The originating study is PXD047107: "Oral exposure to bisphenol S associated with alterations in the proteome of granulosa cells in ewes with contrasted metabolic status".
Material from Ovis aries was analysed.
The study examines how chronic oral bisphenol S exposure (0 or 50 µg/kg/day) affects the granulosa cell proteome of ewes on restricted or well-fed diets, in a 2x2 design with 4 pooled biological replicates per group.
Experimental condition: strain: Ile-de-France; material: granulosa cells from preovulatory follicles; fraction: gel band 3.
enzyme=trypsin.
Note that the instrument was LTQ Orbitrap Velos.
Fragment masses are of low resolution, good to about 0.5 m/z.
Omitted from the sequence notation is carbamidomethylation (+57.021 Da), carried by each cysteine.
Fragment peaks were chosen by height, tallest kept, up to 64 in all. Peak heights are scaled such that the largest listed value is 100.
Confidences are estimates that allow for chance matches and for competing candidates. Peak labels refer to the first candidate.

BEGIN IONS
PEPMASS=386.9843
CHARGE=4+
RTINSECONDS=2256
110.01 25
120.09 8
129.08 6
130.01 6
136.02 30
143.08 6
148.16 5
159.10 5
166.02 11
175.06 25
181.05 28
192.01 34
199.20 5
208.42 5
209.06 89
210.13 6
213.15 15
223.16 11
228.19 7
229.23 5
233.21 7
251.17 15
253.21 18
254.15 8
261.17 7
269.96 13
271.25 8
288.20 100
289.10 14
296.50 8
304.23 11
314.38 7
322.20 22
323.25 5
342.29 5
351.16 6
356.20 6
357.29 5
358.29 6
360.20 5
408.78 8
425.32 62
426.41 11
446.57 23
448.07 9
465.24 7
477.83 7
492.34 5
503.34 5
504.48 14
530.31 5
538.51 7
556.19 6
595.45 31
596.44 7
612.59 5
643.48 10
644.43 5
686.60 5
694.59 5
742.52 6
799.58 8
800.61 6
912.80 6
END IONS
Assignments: {"110.01": "imm. H", "136.02": "imm. Y", "175.06": "y1", "181.05": "a2", "209.06": "b2", "213.15": "y3^2", "269.96": "y4^2", "288.20": "y2", "304.23": "b3-18", "322.20": "b3", "425.32": "y3", "446.57": "y11^3", "477.83": "y8^2", "504.48": "b9^2", "538.51": "y4", "595.45": "y5", "596.44": "y5 iso1", "612.59": "y10^2", "694.59": "y6"}
Top candidate: AHLIRPYVGIHLR
Certainty: very strong
Modifications: none; Formula: C72H117N23O15; Precursor error: -1.2 ppm; Intensity explained: 60%; Backbone bonds with an ion: 9 of 12; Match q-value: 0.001; Observed mass: 1543.908 Da; Residues whose order the peaks leave open: A1-H2, I4-R5, P6-Y7